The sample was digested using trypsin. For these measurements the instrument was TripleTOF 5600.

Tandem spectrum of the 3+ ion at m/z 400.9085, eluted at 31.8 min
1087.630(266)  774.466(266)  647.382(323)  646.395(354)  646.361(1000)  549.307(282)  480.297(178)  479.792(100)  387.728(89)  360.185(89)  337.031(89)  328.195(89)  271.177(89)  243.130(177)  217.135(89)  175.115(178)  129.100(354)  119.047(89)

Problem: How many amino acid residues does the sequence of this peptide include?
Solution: Its length is 11 residues.

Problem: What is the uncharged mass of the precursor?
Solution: (m/z − 1.00728) × 3 = 1199.704 Da.

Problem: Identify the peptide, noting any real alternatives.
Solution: IEALKPFGGIR
Est. probability: 99%

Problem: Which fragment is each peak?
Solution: {"175.115": "y1 +R", "549.307": "y5", "646.361": "y6 +P", "774.466": "y7 +K", "387.728": "y7²⁺", "479.792": "y9²⁺ +AL", "1087.630": "y10 +E", "243.130": "b2 +IE", "271.177": "y2-NH3", "328.195": "y3-NH3"}

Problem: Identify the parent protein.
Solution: Xaa-Pro dipeptidase (pepQ, Q8X8I1, Escherichia coli), residues 411 to 421.

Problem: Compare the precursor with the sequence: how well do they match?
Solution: Against the calculated m/z of 400.9082, the error is +0.9 ppm.